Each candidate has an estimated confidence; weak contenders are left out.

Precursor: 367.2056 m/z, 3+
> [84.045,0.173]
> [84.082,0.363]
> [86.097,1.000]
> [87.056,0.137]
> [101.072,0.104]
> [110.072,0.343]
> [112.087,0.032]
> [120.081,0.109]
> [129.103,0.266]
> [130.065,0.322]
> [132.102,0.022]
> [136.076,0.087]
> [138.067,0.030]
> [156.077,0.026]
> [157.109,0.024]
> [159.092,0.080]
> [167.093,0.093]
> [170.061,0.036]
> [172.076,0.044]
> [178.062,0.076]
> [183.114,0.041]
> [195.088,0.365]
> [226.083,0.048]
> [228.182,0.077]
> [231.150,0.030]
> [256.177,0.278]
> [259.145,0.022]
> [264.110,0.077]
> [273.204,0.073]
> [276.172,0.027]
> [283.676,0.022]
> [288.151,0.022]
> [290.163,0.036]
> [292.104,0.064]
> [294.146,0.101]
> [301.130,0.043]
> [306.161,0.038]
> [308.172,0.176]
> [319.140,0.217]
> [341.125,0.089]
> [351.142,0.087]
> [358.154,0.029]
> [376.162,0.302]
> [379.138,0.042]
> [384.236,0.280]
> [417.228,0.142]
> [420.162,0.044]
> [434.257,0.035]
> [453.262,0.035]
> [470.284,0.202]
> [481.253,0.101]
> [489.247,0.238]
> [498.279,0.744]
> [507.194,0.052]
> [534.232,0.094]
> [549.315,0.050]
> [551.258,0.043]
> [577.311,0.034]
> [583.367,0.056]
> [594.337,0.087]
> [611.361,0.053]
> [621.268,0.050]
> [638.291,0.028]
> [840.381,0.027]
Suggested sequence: RVQNLLGHY [firm]
Mods: none
Chemical formula: C49H78N16O13
Calculated monoisotopic mass: 1098.5934 Da
Precursor error: +1.4 ppm
Cleavages seen: 6 of 8
Taxon: Homo sapiens
Assigned peaks:
L/I immonium: 86.097
b4: 498.279
int. GH: 195.088
H immonium: 110.072
y3: 376.162
b3: 384.236
b2: 256.177
y4: 489.247
y2: 319.140
a4: 470.284
int. LGH: 308.172
Q-NH3 immonium: 84.045
N immonium: 87.056
b2-NH3++: 120.081
Q immonium: 101.072
b4-NH3: 481.253
int. GH-CO: 167.093
Y immonium: 136.076
b5-NH3: 594.337
a2: 228.182
a5: 583.367
b5: 611.361
y2-H2O: 301.130
R-NH3 immonium: 112.087
y3-H2O: 358.154

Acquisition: In terms of species, the sample is from Homo sapiens. Sample conditions: extract: MHC class I immunoprecipitated peptides. The peptides went into the measurement without being digested by a protease. Data were collected on orbitrap.